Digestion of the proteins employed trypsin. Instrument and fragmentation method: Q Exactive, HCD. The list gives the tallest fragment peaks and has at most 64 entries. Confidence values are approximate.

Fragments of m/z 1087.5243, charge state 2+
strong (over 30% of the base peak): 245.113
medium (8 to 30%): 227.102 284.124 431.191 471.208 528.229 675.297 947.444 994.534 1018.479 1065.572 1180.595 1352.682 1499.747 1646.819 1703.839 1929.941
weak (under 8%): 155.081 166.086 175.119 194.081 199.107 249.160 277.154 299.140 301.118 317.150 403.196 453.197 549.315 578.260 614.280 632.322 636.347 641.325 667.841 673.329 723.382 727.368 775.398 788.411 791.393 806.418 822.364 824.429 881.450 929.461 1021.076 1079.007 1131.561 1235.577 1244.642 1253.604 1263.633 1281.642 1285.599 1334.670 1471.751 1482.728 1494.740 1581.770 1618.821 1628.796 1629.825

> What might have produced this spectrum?
1. ALNHLSSTGLADTAFFGPEPE, 0.99

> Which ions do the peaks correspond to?
245.113,y2+
471.208,y4+
528.229,y5+
675.297,y6+
822.364,y7+
549.315,b5+
636.347,b6+
723.382,b7+
824.429,b8+
881.450,b9+
994.534,b10+
1065.572,b11+
1180.595,b12+
1281.642,b13+
641.325,b13++
1352.682,b14+
1499.747,b15+
1646.819,b16+
1703.839,b17+
1929.941,b19+
227.102,y2-H2O+
453.197,y4-H2O+
806.418,b8-H2O+
1263.633,b13-H2O+
632.322,b13-H2O++
1334.670,b14-H2O+
667.841,b14-H2O++
1482.728,b15-NH3+
1628.796,b16-H2O+
1471.751,a15+
1618.821,a16+
1079.007,parent-NH3++
155.081,int GP
284.124,int GPE
431.191,int FGPE

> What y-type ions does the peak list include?
y2, y4, y5, y6 and y7.

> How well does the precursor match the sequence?
Calculation gives m/z 1087.5237, hence an error of +0.6 ppm.

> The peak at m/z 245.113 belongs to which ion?
Ion y2+ is the peak at m/z 245.113: the last 2 residues (PE), charge 1+.